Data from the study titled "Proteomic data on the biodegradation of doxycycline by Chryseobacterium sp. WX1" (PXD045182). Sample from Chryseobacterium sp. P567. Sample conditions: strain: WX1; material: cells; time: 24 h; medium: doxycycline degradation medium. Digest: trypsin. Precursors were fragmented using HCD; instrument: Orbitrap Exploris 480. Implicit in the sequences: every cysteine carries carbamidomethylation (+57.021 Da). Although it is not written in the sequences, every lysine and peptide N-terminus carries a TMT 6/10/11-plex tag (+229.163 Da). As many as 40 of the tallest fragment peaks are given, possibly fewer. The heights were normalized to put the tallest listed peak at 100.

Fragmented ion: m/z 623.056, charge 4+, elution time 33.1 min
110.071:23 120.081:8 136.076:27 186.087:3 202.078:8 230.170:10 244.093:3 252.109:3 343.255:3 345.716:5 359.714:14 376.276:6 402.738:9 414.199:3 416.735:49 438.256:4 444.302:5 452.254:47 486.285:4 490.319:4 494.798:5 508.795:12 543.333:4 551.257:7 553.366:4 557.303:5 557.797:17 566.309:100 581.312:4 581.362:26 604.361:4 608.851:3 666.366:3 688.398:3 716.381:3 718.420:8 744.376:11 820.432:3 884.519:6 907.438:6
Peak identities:
* 376.276 = y1
* 490.319 = y2
* 604.361 = y3
* 581.312 = b3
* 744.376 = b4
* 907.438 = b5
* 716.381 = a4
* 120.081 = imm F
* 136.076 = imm Y
* 230.170 = tag ion
Interpretation: YTSYYAQDQIEM(ox)FNNK (90%)
PTMs: oxidation on M12 | Calculated mass: 2488.1986 Da | Explained intensity: 18% | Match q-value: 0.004 | Neutral mass: 2488.195 Da